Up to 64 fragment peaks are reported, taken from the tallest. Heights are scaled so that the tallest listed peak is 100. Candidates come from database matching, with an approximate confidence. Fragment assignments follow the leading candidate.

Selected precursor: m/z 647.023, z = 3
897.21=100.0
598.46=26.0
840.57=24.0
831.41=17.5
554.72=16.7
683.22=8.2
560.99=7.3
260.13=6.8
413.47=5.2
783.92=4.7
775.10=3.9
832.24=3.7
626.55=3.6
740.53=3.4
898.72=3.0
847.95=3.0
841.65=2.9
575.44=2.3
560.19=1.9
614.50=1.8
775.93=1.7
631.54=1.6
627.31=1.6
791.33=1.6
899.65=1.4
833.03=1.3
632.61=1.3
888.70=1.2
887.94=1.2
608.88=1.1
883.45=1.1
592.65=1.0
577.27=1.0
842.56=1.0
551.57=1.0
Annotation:
mz,ion
897.21,b12++
840.57,b11++
831.41,b11-H2O++
683.22,b8++
260.13,y2
783.92,b10++
775.10,b10-H2O++
626.55,b7++
740.53,b9++
847.95,b12-H3PO4++
575.44,y5
Best candidate: [+229.1629]-SAK[+229.1629]PET[+79.9663]VIDSLLQ 55% or [+229.1629]-S[+79.9663]AK[+229.1629]PETVIDSLLQ 40%
Protein match: Kinesin-like protein KIF3A (Kif3a, P28741); Precursor neutral mass: 1938.047 Da

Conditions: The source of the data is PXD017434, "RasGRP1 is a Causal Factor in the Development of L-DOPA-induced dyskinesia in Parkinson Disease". This sample is of Mus musculus origin. Experimental condition: material: striatum; treatment: L-DOPA; extract: phosphopeptide enrichment (Fe-NTA). Proteins were subjected to digestion with trypsin. Spectra were acquired by CID fragmentation; the instrument was Orbitrap Fusion. Fragment masses are of low resolution, good to about 0.5 m/z.